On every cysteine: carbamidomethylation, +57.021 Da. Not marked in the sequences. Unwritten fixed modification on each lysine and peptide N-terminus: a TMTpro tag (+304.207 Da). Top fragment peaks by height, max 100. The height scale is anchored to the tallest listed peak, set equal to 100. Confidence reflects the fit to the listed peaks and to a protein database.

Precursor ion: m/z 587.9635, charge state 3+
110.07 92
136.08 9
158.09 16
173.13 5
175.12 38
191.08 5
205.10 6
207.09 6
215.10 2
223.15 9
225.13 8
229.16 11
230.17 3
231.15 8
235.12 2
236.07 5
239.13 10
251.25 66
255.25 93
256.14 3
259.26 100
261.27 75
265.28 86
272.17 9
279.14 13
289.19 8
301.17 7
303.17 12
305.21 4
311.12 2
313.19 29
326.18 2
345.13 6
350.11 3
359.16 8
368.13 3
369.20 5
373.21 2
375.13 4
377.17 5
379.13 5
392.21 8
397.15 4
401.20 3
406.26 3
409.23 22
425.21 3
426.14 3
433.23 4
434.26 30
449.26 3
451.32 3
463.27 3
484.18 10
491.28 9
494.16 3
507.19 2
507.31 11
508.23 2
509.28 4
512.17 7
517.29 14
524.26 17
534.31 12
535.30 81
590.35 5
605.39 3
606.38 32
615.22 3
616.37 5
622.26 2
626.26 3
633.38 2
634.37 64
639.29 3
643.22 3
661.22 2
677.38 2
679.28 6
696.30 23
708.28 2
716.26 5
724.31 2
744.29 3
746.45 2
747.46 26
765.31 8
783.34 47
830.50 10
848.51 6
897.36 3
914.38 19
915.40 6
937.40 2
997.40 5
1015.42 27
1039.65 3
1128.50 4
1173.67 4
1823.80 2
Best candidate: ETVITMSGDDHPR
P(correct): 99%
Elemental formula: C67[13C]7H121N19[15N]2O26S | Precursor error: -0.1 ppm | Share of listed intensity explained: 45% | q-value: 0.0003
Peaks accounted for:
immonium H	110.07
b(2)	535.30
b(3)	634.37
y(7)	783.34
y(1)	175.12
a(3)	606.38
b(1)	434.26
y(9)	1015.42
b(4)	747.46
y(6)	696.30
y(3)	409.23
y(8)	914.38
y(4)	524.26
y(1)-NH3	158.09
b(2)-H2O	517.29
a(2)	507.31
b(5)-H2O	830.50
y(2)	272.17
y(3)-NH3	392.21
b(5)	848.51
y(6)-NH3	679.28
b(3)-H2O	616.37
y(10)	1128.50
a(1)	406.26
y(8)-NH3	897.36
y(5)	639.29
y(5)-NH3	622.26
int HP	235.12

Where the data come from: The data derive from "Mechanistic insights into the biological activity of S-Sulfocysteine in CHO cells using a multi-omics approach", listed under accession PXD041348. Material from Cricetulus griseus was analysed. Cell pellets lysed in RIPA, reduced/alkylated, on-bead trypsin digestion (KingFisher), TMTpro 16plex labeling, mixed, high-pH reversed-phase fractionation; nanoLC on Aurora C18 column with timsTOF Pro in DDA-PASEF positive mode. Conditions of this sample: run type: fraction series; strain: CHO-K1 GS; material: cells; extract: tryptic peptides, high pH reversed-phase fraction; fraction: fraction 1. The protein sample was treated with trypsin for digestion. Instrument of acquisition: timsTOF Pro.